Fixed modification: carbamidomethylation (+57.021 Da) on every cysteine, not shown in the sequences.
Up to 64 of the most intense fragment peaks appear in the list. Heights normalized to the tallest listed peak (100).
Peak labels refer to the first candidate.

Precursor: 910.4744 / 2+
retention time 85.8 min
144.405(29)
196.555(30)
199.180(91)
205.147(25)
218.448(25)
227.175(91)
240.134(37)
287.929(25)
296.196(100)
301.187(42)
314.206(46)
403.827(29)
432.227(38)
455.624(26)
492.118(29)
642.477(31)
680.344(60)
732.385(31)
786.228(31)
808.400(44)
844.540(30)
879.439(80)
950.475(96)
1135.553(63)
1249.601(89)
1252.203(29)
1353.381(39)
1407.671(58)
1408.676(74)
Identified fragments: 301.187 y3+ +GPK, 432.227 y4+ +M, 680.344 y6+ +FT, 808.400 y7+ +Q, 879.439 y8+ +A, 950.475 y9+ +A, 1135.553 y11+ +GQ, 1249.601 y12+ +N, 1407.671 y14+ +SA, 227.175 b2+ +IL, 314.206 b3+ +S, 296.196 b3-H2O+, 199.180 a2+, 1408.676 y14+ isotope
Possible sequences:
#1 ILSVSANGQAAQFTMGPK (high, 99%)
Modified residues: none; Intensity explained: 69%; Bond coverage: 11 of 17; Source protein: Leukotriene A(4) hydrolase (LTA4H, A0A671UCF5); Position in protein: 59-76; Precursor neutral mass: 1818.934 Da

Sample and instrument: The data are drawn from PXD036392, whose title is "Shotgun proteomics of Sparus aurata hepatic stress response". Organism of origin: Sparus aurata. Sample details: material: liver; trial: overcrowding; time: 54 days. The proteins had been digested by trypsin. For these measurements the instrument was Q Exactive.